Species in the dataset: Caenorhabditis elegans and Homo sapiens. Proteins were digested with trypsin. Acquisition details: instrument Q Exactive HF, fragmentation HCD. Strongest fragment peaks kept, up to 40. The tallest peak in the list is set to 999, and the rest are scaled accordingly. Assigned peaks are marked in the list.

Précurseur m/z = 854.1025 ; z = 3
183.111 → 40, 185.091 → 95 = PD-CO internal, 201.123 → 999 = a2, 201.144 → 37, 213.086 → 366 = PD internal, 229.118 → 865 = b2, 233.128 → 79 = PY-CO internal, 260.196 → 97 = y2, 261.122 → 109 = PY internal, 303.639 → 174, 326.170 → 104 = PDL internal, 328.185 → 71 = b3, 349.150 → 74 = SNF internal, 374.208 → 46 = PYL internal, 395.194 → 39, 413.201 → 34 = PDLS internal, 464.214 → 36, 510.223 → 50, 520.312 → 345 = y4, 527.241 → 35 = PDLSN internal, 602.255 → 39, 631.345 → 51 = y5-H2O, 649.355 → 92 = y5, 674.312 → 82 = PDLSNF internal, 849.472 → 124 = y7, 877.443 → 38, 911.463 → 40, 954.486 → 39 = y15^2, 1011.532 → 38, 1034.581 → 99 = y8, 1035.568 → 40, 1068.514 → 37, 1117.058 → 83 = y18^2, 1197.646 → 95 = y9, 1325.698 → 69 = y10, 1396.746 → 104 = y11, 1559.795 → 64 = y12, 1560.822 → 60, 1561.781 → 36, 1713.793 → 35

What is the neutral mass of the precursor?
Neutral mass = 3 × (m/z − 1.00728) = 2559.286 Da.

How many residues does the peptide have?
Residues: 21.

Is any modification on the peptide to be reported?
Yes. Modification(s): carbamidomethylation on K14.

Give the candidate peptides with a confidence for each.
DLVPDLSNFYAQYK[+57.0215]SIEPYLK (fairly high)

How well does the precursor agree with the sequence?
Theoretical m/z 854.1038; mass error -1.6 ppm.

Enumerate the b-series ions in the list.
b2 and b3.